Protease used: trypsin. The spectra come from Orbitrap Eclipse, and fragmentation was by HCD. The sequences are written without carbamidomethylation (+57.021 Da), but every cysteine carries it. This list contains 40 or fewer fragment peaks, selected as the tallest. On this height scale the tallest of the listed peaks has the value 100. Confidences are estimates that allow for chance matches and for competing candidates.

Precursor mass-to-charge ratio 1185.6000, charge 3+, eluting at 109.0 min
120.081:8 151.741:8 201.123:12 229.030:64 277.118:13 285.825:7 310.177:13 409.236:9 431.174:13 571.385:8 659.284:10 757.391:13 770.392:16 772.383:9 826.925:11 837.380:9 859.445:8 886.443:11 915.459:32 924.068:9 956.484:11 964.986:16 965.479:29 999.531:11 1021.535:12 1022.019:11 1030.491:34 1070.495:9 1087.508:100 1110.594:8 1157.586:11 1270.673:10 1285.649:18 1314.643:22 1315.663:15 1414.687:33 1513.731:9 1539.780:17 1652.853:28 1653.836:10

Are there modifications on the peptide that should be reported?
Yes, specifically deamidation on N25.

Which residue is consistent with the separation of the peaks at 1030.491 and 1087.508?
The spacing of 57.017 matches glycine (G), whose residue mass is 57.021.

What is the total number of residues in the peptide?
Residue count: 33.

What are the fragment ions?
310.177 y2 +YK, 409.236 y3 +V, 757.391 y6 +YGQ, 915.459 y8 +GT, 1030.491 y9 +N(+0.98), 1087.508 y10 +G, 1285.649 y12 +VV, 1414.687 y13 +E, 1513.731 y14 +V, 201.123 b2 +SL, 431.174 b4 +DD, 659.284 b6 +ID, 772.383 b7 +L, 1314.643 b12, 1539.780 b15 +PAG, 770.392 b15++, 1652.853 b16 +I, 826.925 b16++, 964.986 b18++ +FE, 1021.535 b19++ +L, 1070.495 y10-NH3, 999.531 y18-H2O++, 956.484 b18-NH3++, 277.118 FE internal, 120.081 imm(F)

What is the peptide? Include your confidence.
{"SLDDIDLSALRDPAGIFELVEVVGN(+0.98)GTYGQVYK": "98%"}

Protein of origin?
Misshapen-like kinase 1 (MINK1, Q8N4C8), residues 9 to 41.

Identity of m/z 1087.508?
The ion y10 accounts for m/z 1087.508: the last 10 residues (GNGTYGQVYK), charge 1+.

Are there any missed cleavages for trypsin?
Missed cleavages: 1; C-terminal to R11.